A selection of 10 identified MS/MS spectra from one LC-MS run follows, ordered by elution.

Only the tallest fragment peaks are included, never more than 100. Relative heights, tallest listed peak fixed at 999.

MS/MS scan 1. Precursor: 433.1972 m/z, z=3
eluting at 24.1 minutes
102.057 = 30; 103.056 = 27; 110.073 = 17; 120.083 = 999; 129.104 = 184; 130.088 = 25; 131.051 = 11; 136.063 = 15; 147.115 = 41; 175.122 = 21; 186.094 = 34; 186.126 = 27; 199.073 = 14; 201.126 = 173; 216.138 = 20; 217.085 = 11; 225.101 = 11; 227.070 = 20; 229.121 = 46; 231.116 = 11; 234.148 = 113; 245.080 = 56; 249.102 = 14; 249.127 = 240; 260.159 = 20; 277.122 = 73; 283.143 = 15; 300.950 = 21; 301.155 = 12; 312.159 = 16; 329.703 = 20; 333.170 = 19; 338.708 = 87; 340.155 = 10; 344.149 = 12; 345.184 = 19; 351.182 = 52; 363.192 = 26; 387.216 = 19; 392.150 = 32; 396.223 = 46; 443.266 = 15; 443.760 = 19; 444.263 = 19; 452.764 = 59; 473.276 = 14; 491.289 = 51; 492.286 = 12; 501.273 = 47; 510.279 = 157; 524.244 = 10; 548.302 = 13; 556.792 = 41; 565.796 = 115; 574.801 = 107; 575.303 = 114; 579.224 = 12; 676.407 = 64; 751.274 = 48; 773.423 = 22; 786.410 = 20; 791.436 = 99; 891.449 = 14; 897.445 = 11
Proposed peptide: HVNPVGDDC[Carbamidomethyl]ER
ID confidence: fairly high, 90%
Molecular formula: C51H80N18O20S
Monoisotopic mass: 1296.5517 Da
Organism: Carnobacterium maltaromaticum
Ion assignments: 102.06 [immonium E], 110.07 [immonium H], 175.12 [y1], 333.17 [b3-H2O], 351.18 [b3], 579.22 [y4], 751.27 [y6]

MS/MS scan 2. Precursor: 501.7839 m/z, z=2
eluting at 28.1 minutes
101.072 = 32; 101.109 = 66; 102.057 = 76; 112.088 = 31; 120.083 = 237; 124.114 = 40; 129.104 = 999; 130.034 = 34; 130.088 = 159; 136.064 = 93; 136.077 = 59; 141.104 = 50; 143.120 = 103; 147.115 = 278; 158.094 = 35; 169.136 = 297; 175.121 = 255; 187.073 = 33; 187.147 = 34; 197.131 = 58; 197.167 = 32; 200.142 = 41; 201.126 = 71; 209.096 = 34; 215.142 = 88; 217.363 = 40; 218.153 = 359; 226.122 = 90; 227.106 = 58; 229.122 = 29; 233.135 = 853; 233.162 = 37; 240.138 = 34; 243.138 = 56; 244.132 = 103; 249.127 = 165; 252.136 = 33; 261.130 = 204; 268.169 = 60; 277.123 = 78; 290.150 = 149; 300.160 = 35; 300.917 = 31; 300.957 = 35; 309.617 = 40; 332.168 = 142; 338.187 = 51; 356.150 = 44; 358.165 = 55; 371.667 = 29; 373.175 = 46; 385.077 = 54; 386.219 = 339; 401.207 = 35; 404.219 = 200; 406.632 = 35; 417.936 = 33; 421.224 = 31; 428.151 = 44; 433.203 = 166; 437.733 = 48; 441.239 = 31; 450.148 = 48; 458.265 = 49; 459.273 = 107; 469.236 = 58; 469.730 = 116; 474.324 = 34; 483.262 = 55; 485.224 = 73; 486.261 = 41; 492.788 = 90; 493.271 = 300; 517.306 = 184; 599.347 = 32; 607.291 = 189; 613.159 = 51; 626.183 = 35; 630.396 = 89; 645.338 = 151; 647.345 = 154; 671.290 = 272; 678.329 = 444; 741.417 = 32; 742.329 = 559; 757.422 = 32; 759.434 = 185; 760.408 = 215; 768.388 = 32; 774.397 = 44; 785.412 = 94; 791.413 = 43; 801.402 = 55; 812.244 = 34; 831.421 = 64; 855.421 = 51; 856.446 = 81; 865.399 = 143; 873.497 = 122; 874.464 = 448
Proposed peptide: KDEIIGEAK
ID confidence: high, 99%
Molecular formula: C43H75N11O16
Monoisotopic mass: 1001.5393 Da
Organism: Carnobacterium maltaromaticum
Ion assignments: 101.11 [a1], 102.06 [immonium E], 129.10 [y1-H2O], 130.09 [y1-NH3], 147.12 [y1], 200.14 [y2-H2O], 201.13 [y2-NH3], 218.15 [y2], 226.12 [b2-H2O], 227.11 [b2-NH3], 244.13 [b2], 300.16 [internal IGE], 356.15 [b3-NH3], 358.17 [internal DEI], 373.18 [b3], 404.22 [y4], 437.73 [y8++], 458.27 [a4], 469.24 [b4-NH3], 486.26 [b4], 493.27 [parent-NH3++], 517.31 [y5], 599.35 [b5], 630.40 [y6], 741.42 [y7-H2O], 757.42 [a7], 759.43 [y7], 768.39 [b7-NH3], 785.41 [b7], 856.45 [b8], 874.46 [y8]

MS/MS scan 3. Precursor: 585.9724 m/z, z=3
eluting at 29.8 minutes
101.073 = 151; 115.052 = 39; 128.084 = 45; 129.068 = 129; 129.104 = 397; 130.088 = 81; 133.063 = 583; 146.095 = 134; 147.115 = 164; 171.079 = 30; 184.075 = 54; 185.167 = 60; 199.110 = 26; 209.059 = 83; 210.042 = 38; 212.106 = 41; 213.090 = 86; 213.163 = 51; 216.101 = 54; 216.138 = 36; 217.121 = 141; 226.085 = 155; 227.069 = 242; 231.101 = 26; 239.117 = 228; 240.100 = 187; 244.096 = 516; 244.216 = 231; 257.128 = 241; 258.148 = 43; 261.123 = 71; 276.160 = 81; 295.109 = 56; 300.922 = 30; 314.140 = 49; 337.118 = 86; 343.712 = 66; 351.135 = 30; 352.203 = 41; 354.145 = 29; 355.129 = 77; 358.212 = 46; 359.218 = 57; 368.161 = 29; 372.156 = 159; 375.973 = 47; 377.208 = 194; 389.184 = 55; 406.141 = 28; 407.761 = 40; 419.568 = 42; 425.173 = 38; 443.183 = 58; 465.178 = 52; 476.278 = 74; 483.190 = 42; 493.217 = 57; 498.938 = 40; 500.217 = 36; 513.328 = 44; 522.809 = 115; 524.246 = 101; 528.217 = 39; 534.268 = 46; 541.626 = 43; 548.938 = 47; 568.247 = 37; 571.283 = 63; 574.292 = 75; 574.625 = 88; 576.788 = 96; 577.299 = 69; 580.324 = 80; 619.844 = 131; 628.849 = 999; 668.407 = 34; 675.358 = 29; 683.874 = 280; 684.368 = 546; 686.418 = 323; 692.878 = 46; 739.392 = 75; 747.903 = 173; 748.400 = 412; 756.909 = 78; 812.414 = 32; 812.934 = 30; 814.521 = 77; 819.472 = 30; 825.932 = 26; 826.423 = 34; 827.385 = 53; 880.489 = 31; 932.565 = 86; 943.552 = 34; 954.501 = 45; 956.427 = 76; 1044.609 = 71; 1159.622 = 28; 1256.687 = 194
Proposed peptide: DQQQPDTEKPIVTEK
ID confidence: high, 99%
Molecular formula: C74H122N20O29
Monoisotopic mass: 1754.8687 Da
Organism: Carnobacterium maltaromaticum
Ion assignments: 101.07 [immonium Q], 129.10 [y1-H2O], 130.09 [y1-NH3], 147.12 [y1], 185.17 [internal IV-CO], 213.09 [internal PD], 213.16 [internal IV], 216.10 [a2], 226.09 [b2-H2O], 227.07 [b2-NH3], 231.10 [internal TE], 244.10 [b2], 257.13 [internal QQ], 258.15 [y2-H2O], 276.16 [y2], 314.14 [internal PDT], 343.71 [y6++], 354.15 [b3-H2O], 355.13 [b3-NH3], 372.16 [b3], 377.21 [y3], 407.76 [y7++], 443.18 [internal PDTE], 476.28 [y4], 483.19 [b4-NH3], 500.22 [b4], 522.81 [y9++], 571.28 [internal PDTEK], 580.32 [y10++], 619.84 [y11-H2O++], 628.85 [y11++], 668.41 [y6-H2O], 683.87 [y12-H2O++], 684.37 [y12-NH3++], 686.42 [y6], 692.88 [y12++], 747.90 [y13-H2O++], 748.40 [y13-NH3++], 756.91 [y13++], 814.52 [y7], 943.55 [y8], 1044.61 [y9], 1256.69 [y11]

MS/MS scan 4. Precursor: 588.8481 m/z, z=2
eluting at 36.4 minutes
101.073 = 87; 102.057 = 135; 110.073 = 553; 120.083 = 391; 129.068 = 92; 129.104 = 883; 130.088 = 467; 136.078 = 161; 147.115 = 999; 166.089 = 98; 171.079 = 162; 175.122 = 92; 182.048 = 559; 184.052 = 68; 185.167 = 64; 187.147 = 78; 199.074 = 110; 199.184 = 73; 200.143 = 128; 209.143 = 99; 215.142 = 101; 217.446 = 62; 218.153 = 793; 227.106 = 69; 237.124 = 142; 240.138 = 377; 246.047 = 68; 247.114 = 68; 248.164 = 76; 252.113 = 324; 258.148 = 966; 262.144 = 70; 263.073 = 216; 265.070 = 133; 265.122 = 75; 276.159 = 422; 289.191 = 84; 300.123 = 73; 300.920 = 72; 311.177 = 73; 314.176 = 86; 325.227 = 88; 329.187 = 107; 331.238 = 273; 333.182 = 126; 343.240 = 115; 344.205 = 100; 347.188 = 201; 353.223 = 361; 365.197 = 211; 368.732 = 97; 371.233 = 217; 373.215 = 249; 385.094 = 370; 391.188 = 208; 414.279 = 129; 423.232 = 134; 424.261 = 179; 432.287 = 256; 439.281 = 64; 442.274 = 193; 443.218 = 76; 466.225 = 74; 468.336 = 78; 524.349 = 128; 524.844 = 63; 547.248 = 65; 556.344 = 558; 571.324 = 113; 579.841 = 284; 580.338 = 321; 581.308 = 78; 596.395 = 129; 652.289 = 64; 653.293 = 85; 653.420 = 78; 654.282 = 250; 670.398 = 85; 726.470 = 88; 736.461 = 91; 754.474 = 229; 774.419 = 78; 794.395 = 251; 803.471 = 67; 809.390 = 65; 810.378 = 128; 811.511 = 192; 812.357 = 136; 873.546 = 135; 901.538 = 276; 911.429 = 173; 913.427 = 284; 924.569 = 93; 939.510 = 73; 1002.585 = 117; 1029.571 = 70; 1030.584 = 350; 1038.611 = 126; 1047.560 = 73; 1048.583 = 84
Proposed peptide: RLVVQGTFEK
ID confidence: high, 99%
Molecular formula: C53H89N15O15
Monoisotopic mass: 1175.6663 Da
Organism: Carnobacterium maltaromaticum
Ion assignments: 101.07 [immonium Q], 102.06 [immonium E], 120.08 [immonium F], 129.10 [y1-H2O], 130.09 [y1-NH3], 147.12 [y1], 258.15 [y2-H2O], 276.16 [y2], 368.73 [b7-H2O++], 423.23 [y3], 468.34 [b4], 579.84 [parent-H2O++], 580.34 [parent-NH3++], 596.40 [b5], 653.42 [b6], 726.47 [a7], 736.46 [b7-H2O], 754.47 [b7], 873.55 [a8], 901.54 [b8], 1002.59 [y9-H2O], 1030.58 [b9]

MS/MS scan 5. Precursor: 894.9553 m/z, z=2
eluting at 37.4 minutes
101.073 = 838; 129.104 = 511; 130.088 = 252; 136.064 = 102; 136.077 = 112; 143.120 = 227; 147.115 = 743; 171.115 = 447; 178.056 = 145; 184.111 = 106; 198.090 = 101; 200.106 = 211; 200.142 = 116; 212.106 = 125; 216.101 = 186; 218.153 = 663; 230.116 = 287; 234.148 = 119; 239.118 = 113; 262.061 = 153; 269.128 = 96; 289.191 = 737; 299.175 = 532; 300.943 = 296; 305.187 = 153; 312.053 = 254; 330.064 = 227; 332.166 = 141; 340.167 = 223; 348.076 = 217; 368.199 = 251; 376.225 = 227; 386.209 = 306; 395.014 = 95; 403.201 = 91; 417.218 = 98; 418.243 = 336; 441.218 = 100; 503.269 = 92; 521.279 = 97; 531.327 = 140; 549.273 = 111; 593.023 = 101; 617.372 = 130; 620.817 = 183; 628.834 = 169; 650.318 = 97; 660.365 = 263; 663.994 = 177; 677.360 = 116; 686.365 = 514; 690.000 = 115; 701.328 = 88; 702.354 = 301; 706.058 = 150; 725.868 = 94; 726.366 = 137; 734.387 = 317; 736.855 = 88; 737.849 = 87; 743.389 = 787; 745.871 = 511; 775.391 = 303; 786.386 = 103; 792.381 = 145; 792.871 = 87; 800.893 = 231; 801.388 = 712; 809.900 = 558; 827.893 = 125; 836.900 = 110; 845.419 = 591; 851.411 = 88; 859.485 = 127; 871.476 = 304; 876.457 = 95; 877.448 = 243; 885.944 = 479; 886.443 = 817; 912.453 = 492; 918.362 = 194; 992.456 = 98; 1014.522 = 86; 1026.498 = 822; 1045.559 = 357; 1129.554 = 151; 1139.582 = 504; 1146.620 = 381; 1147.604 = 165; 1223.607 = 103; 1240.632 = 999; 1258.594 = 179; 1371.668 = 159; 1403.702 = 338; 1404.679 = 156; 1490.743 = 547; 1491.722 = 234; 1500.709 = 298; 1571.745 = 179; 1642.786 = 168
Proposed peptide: VAQSYTLNHDELEAAK
ID confidence: high, 99%
Molecular formula: C77H121N21O28
Monoisotopic mass: 1787.8690 Da
Organism: Carnobacterium maltaromaticum
Ion assignments: 101.07 [immonium Q], 129.10 [y1-H2O], 130.09 [y1-NH3], 136.08 [immonium Y], 143.12 [a2], 147.12 [y1], 171.12 [b2], 198.09 [internal QS-H2O], 200.11 [internal AQ], 200.14 [y2-H2O], 216.10 [internal QS], 218.15 [y2], 289.19 [y3], 299.18 [b3], 368.20 [b4-H2O], 386.21 [b4], 521.28 [a5], 531.33 [y5], 549.27 [b5], 620.82 [y11++], 650.32 [b6], 660.37 [y6], 702.35 [y12++], 736.86 [y13-H2O++], 745.87 [y13++], 775.39 [y7], 786.39 [b14++], 800.89 [y14-H2O++], 801.39 [y14-NH3++], 809.90 [y14++], 836.90 [y15-NH3++], 845.42 [y15++], 877.45 [b8], 885.94 [parent-H2O++], 886.44 [parent-NH3++], 912.45 [y8], 1014.52 [b9], 1026.50 [y9], 1129.55 [b10], 1139.58 [y10], 1223.61 [y11-NH3], 1240.63 [y11], 1258.59 [b11], 1371.67 [b12], 1403.70 [y12], 1490.74 [y13], 1500.71 [b13], 1571.75 [b14], 1642.79 [b15]

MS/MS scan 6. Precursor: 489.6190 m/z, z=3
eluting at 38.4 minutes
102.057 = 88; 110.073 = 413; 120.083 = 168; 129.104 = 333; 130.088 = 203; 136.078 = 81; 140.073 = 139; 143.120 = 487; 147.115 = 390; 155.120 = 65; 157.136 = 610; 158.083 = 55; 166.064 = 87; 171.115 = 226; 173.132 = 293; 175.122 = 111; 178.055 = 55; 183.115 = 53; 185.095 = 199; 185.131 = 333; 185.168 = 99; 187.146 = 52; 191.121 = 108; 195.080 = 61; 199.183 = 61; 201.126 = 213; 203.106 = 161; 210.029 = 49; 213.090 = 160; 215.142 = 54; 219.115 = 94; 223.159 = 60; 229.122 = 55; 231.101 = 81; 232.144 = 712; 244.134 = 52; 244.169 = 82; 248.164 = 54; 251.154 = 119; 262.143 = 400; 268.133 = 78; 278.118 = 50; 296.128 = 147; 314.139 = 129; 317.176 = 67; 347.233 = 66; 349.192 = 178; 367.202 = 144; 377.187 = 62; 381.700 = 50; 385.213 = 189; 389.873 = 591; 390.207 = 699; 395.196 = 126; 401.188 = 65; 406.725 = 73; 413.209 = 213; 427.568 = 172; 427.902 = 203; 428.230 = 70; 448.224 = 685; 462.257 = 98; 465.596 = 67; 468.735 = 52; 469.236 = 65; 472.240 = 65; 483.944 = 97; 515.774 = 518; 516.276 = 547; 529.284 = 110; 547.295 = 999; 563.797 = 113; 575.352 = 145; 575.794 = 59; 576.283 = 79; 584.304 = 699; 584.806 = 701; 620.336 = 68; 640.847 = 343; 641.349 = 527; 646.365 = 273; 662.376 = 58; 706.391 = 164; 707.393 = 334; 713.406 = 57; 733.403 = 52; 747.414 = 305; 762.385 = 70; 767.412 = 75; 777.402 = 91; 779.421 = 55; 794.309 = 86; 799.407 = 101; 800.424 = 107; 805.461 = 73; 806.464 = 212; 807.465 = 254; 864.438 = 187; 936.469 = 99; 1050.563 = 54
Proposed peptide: KVIHGDEILDTVK
ID confidence: fairly high, 90%
Molecular formula: C65H111N17O21
Monoisotopic mass: 1465.8140 Da
Organism: Carnobacterium maltaromaticum
Ion assignments: 102.06 [immonium E], 110.07 [immonium H], 129.10 [y1-H2O], 130.09 [y1-NH3], 147.12 [y1], 317.18 [b6-NH3++], 347.23 [y3], 381.70 [b7-NH3++], 390.21 [b7++], 462.26 [y4], 483.94 [parent-NH3+++], 563.80 [y10++], 575.35 [y5], 620.34 [y11++], 762.39 [b7-NH3], 779.42 [b7]

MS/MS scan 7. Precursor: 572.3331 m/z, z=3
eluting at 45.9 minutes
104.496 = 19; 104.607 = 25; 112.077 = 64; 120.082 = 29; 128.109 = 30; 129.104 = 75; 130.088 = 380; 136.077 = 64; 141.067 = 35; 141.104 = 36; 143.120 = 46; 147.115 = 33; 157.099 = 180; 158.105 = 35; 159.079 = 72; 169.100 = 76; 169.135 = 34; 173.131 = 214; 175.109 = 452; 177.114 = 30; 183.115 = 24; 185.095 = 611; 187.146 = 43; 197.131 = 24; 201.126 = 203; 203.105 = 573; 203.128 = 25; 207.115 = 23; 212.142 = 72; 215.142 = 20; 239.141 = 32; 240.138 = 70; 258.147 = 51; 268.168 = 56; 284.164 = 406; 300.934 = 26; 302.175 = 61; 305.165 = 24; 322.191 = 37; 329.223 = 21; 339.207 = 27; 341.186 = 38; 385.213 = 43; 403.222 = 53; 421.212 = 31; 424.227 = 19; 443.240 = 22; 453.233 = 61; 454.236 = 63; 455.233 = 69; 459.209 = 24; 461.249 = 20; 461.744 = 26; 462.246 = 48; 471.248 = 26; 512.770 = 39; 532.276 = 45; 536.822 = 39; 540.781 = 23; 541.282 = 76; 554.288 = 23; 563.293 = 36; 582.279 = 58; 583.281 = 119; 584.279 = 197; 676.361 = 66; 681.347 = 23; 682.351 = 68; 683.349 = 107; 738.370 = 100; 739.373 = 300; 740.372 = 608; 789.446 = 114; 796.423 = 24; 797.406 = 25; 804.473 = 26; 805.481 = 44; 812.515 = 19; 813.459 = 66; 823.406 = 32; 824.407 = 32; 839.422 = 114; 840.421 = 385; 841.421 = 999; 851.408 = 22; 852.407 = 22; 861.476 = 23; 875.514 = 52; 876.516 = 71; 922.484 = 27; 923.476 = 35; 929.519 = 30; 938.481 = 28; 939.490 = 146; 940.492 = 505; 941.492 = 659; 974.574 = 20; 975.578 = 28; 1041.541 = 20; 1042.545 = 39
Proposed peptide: KIITENNIITEDIAK
ID confidence: fairly high, 90%
Molecular formula: C75H131N19O26
Monoisotopic mass: 1713.9513 Da
Organism: Carnobacterium maltaromaticum
Ion assignments: 130.09 [y1-NH3], 147.12 [y1], 169.14 [b3-H2O++], 201.13 [y2-NH3], 454.24 [y12+++], 676.36 [y6], 789.45 [y7], 796.42 [b7-NH3], 813.46 [b7]

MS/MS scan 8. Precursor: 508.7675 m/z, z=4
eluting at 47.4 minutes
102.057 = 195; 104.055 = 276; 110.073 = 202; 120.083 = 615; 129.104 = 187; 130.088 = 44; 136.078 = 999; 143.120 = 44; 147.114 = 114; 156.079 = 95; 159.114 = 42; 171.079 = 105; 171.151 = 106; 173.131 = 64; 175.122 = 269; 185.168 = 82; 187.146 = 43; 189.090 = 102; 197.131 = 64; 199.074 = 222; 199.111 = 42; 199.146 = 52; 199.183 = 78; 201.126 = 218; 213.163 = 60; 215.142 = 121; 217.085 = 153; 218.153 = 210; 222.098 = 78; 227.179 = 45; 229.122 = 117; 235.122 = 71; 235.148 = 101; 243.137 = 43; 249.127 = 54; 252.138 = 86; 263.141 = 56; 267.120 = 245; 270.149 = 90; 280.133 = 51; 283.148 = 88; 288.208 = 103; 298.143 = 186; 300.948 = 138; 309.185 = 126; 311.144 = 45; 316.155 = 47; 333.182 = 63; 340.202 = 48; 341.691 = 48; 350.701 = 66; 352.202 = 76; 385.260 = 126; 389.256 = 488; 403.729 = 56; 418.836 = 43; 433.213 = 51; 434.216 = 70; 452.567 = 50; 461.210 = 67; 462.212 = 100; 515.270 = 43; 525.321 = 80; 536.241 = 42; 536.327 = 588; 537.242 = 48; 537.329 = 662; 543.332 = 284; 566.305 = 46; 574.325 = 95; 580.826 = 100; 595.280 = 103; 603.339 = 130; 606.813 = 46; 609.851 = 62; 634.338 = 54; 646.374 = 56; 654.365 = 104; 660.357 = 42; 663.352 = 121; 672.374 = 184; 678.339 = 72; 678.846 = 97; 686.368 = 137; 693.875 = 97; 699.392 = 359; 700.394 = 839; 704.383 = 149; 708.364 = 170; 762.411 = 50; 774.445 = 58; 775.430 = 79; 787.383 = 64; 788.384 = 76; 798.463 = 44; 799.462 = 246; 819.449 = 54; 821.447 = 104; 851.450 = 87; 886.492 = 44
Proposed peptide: MYTLHPEPNKLLFDDAK
ID confidence: high, 99%
Molecular formula: C93H142N22O27S
Monoisotopic mass: 2031.0135 Da
Organism: Carnobacterium maltaromaticum
Ion assignments: 102.06 [immonium E], 104.06 [immonium M], 110.07 [immonium H], 120.08 [immonium F], 129.10 [y1-H2O], 130.09 [y1-NH3], 136.08 [immonium Y], 147.11 [y1], 201.13 [y2-NH3], 218.15 [y2], 267.12 [a2], 298.14 [y5++], 316.16 [y3-NH3], 333.18 [y3], 340.20 [internal PNK], 352.20 [internal TLH], 515.27 [internal YTLH], 580.83 [y10++], 595.28 [y5], 634.34 [y16+++], 693.88 [y12++], 708.36 [y6], 762.41 [y13++], 821.45 [y7]
Likely also present: IRDAFTFEGTPIR, 3+, precursor 508.28. Ions: 175.12 [y1], 288.21 [y2], 385.26 [y3], 543.33 [y5], 672.37 [y6], 704.38 [b6], 819.45 [y7], 851.45 [b7]

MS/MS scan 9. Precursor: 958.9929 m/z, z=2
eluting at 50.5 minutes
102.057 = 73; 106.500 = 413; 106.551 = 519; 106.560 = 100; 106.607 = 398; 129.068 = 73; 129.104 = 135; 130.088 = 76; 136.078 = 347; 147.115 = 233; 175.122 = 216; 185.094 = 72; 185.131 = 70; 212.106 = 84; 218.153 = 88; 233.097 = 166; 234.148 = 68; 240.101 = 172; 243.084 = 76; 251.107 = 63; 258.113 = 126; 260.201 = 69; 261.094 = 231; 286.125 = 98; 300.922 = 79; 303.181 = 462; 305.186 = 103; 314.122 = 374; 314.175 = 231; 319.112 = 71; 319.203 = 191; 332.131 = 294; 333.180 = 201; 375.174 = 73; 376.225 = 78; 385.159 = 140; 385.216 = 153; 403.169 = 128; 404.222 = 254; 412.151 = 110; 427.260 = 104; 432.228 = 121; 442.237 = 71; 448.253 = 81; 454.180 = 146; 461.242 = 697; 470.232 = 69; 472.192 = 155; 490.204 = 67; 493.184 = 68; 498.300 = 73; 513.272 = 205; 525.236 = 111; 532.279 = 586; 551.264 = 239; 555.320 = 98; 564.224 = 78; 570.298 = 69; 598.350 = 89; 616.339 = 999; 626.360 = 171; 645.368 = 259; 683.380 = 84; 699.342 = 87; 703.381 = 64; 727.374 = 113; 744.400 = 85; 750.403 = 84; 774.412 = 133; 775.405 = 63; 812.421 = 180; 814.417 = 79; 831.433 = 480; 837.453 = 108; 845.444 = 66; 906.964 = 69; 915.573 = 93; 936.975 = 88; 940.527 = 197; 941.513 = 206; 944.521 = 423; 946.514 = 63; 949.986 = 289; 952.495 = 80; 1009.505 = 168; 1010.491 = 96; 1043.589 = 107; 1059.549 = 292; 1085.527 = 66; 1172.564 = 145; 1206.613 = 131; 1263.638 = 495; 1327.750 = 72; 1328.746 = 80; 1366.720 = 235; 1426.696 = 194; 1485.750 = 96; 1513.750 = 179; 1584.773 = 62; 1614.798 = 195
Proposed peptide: GSSYRPAIFYLTEEQR
ID confidence: fairly high, 90%
Molecular formula: C86H129N23O27
Monoisotopic mass: 1915.9428 Da
Organism: Carnobacterium maltaromaticum
Ion assignments: 102.06 [immonium E], 136.08 [immonium Y], 175.12 [y1], 303.18 [y2], 432.23 [y3], 551.26 [b5], 775.41 [y6], 949.99 [parent-H2O++], 1366.72 [y11], 1485.75 [b13], 1614.80 [b14]

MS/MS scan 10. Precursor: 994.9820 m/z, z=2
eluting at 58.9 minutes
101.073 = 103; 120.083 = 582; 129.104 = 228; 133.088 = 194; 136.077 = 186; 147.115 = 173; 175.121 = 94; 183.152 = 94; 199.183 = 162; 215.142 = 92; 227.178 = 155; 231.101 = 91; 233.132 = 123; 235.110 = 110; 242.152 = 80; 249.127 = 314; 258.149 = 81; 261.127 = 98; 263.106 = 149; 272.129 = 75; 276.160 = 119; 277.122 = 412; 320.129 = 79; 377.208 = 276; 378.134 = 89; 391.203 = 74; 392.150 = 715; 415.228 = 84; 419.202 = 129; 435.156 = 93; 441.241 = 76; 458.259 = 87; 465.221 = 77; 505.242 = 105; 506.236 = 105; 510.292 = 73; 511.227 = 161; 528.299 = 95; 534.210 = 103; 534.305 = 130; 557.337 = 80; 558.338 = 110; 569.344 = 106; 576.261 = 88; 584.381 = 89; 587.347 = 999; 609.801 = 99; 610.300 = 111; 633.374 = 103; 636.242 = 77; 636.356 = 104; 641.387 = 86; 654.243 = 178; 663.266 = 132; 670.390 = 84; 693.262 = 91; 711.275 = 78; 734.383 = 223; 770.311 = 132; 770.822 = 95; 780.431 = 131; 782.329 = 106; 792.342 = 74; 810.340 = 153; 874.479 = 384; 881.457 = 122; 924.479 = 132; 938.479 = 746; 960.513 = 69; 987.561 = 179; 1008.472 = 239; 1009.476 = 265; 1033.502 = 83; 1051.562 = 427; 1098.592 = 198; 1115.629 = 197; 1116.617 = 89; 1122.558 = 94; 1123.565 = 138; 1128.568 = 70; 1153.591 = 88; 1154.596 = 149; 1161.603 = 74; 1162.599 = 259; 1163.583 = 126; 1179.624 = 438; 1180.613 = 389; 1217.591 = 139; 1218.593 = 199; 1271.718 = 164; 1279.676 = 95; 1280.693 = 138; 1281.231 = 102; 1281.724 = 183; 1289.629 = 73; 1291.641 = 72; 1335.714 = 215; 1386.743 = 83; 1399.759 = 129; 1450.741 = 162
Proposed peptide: FEDFDGVQLGFM[Oxidation]PLTEK
ID confidence: high, 99%
Molecular formula: C91H133N19O29S
Monoisotopic mass: 1987.9237 Da
Organism: Carnobacterium maltaromaticum
Ion assignments: 101.07 [immonium Q], 120.08 [immonium F], 129.10 [y1-H2O], 147.12 [y1], 215.14 [internal LT], 231.10 [internal TE], 235.11 [internal DF-CO], 242.15 [internal QL], 249.13 [a2], 258.15 [y2-H2O], 263.11 [internal DF], 272.13 [internal DGV], 276.16 [y2], 277.12 [b2], 320.13 [internal FDG], 377.21 [y3], 378.13 [internal DFD], 392.15 [b3], 435.16 [internal DFDG], 441.24 [internal PLTE], 465.22 [internal LGFM[Oxidation]], 587.35 [y5], 636.24 [b5-H2O], 654.24 [b5], 670.39 [y6-CH4SO], 693.26 [b6-H2O], 711.28 [b6], 734.38 [y6], 810.34 [b7], 874.48 [y8-CH4SO], 881.46 [y7], 938.48 [y8], 987.56 [y9-CH4SO], 1051.56 [y9], 1115.63 [y10-CH4SO], 1161.60 [y10-H2O], 1162.60 [y10-NH3], 1179.62 [y10], 1271.72 [y12-CH4SO], 1335.71 [y12], 1386.74 [y13-CH4SO], 1450.74 [y13]

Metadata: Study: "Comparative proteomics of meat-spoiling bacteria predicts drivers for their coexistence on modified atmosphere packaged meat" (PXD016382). Experimental condition: material: bacterial cells; medium: meat simulation medium; time: exponential growth phase. Peptides were generated by digestion with trypsin. These are HCD spectra acquired on Q Exactive HF-X.